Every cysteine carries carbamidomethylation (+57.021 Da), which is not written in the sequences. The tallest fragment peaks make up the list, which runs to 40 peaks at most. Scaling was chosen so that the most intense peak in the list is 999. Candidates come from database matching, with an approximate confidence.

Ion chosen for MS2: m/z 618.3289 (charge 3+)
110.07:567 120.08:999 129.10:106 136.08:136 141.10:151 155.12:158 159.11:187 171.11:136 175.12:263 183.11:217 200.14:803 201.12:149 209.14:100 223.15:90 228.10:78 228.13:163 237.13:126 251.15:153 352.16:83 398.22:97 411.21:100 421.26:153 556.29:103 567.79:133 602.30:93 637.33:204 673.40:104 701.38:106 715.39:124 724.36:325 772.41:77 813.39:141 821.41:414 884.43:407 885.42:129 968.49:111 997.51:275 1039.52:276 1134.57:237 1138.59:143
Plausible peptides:
  IGFFLHVAFPSSEVFR	almost certain
Chemical formula: C91H129N21O21 | Mass error: -1.3 ppm | Bond coverage: 9 of 15 | Organism: Neurospora crassa | Neutral mass: 1851.965 Da
Peak assignments: y1 175.12 | y3 421.26 | y5 637.33 | y6 724.36 | y7 821.41 | y7^2+ 411.21 | y8 968.49 | y9 1039.52 | y10 1138.59 | b2 171.11 | b6 715.39 | int(HV-CO) 209.14 | int(LH-CO) 223.15 | int(HV) 237.13 | int(LH) 251.15 | int(GFF) 352.16 | int(FLH) 398.22 | imm(H) 110.07 | imm(F) 120.08

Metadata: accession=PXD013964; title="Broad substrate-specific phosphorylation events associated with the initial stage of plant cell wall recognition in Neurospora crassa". Sample species: Neurospora crassa. Sample conditions: strain: FGSC 2489; genotype: wild type; medium: Vogel's salts, pre-grown on 2% sucrose; treatment: glucomannodextrins; dose: 2 mM; time: 2 minute. Protease for the digest: trypsin. Spectrometer: Q Exactive.